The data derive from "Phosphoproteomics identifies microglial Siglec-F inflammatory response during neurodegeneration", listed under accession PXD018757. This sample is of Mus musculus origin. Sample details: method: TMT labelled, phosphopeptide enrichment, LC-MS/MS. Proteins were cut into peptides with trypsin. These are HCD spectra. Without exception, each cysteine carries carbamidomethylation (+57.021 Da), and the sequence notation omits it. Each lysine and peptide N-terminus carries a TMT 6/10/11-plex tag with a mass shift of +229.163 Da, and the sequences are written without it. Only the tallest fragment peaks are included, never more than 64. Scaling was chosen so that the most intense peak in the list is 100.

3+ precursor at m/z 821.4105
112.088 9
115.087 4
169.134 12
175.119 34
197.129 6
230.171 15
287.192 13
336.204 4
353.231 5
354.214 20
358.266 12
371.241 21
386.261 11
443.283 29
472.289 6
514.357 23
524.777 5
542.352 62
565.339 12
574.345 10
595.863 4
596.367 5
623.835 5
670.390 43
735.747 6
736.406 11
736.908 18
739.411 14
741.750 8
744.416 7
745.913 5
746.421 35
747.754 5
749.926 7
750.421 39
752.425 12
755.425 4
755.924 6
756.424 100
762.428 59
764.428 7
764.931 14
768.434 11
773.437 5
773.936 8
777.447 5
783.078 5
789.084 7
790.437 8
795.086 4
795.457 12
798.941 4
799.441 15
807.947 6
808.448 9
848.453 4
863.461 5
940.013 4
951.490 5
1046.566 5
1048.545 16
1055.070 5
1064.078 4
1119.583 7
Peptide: GVGVPSS[Phospho]PVRAPPDS[Phospho]PTTPVR [75%]; or GVGVPS[Phospho]SPVRAPPDS[Phospho]PTTPVR [20%]
Source protein: Tau-tubulin kinase 1 (Ttbk1, Q6PCN3)
Residues: 427-447
Taxon: Mus musculus
Peak identities for the leading candidate: y1 = 175.119 | y3 = 371.241 | y4 = 472.289 | y6 = 670.390 | b1 = 287.192 | b2 = 386.261 | b3 = 443.283 | b4 = 542.352 | y3-H2O = 353.231 | y3-NH3 = 354.214 | y7-H3PO4 = 739.411 | y9-H3PO4 = 951.490 | y10-H3PO4 = 1048.545 | y10-H3PO4++ = 524.777 | y11-H3PO4 = 1119.583 | y14-H3PO4++ = 736.406 | b7-H3PO4 = 795.457 | b10-H3PO4++ = 574.345 | b14-H3PO4++ = 764.428 | a2 = 358.266 | a4 = 514.357 | immonium R-NH3 = 112.088 | intact tag = 230.171 | y14-H3PO4++ iso1 = 736.908